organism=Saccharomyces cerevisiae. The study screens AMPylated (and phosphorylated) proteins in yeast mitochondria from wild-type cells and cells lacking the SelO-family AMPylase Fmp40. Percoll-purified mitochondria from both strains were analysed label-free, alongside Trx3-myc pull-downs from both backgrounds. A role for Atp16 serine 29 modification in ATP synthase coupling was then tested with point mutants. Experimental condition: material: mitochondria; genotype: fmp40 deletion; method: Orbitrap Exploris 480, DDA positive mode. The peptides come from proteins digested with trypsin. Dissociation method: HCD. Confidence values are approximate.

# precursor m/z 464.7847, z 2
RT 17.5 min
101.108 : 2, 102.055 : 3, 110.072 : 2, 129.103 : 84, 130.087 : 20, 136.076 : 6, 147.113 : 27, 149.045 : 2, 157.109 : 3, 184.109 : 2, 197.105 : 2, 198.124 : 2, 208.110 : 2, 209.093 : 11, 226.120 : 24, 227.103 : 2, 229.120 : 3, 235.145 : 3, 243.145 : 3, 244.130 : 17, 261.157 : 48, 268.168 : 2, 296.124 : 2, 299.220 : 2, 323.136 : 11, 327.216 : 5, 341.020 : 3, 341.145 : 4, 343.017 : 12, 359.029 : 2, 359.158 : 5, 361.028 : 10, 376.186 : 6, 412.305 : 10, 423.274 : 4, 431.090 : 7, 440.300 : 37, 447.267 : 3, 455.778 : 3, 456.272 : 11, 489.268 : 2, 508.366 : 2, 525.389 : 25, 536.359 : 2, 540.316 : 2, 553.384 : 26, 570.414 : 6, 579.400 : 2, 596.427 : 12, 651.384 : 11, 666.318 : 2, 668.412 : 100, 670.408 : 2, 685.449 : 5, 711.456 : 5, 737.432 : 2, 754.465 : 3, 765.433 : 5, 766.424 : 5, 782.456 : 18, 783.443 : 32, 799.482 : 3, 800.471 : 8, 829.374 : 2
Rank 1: RGLLIDNK
Reliability: 99%
Molecular formula: C40H73N13O12 | Explained intensity: 70% | Source protein: External NADH-ubiquinone oxidoreductase 1, mitochondrial (NDE1, P40215) | Position in protein: 403-410 | Taxon: Saccharomyces cerevisiae | Neutral mass: 927.555 Da
Ion assignments: 147.113 [y_1], 261.157 [y_2], 376.186 [y_3], 489.268 [y_4], 327.216 [b_3], 440.300 [b_4], 553.384 [b_5], 668.412 [b_6], 782.456 [b_7], 129.103 [y_1-H2O], 130.087 [y_1-NH3], 243.145 [y_2-H2O], 244.130 [y_2-NH3], 359.158 [y_3-NH3], 197.105 [b_2-NH3], 423.274 [b_4-NH3], 536.359 [b_5-NH3], 651.384 [b_6-NH3], 765.433 [b_7-NH3], 299.220 [a_3], 412.305 [a_4], 525.389 [a_5], 754.465 [a_7], 455.778 [precursor-H2O^2+], 456.272 [precursor-NH3^2+], 229.120 [internal ID], 101.108 [Imm-K]